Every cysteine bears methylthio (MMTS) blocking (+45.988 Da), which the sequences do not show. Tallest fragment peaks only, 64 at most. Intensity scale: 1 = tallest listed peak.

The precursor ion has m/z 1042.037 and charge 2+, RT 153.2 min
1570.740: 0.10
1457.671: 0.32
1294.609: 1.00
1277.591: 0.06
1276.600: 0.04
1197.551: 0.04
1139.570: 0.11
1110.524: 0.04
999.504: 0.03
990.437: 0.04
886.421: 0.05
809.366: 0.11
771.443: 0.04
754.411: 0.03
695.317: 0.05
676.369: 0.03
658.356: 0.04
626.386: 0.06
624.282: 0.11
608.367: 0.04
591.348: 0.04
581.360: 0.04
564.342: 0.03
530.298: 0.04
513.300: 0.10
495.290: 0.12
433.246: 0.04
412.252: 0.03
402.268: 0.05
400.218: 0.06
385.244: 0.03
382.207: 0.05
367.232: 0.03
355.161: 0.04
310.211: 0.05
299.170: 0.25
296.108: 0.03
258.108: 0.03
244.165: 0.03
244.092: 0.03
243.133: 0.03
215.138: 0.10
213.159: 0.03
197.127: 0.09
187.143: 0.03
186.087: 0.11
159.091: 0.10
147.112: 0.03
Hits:
1) LTLGQLYPSSTINASQICK (0.99)
Mods: only the fixed ones
Monoisotopic mass: 2082.0489 Da
Explained intensity: 77%
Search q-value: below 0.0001
Protein: AP-1 complex subunit gamma-1 (APL4, Q12028)
Residues: 774-792
Organism: Saccharomyces cerevisiae
Neutral mass: 2082.059 Da
Stretches of unproven order: L1-T2, L3-G4, S10-I12, S15-I17
What each peak is:
  1294.609 y12
  1457.671 y13
  299.170 LGQ internal
  495.290 b5-H2O
  809.366 y7
  186.087 GQ internal
  624.282 y5
  513.300 b5
  215.138 b2
  1570.740 y14
  197.127 b2-H2O
  626.386 b6
  1277.591 y12-NH3
  400.218 TLGQ internal
  310.211 b3-H2O
  695.317 y6
  1276.600 y12-H2O
  608.367 b6-H2O
  771.443 b7-H2O
  1197.551 y11
  1110.524 y10
  412.252 LGQL internal
  187.143 a2
  296.108 y2
  147.112 y1
  385.244 b4
  367.232 b4-H2O

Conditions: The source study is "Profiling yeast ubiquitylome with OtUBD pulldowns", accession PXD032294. The specimen is from Saccharomyces cerevisiae. Proteolysis was carried out with trypsin. These spectra were measured on Q Exactive.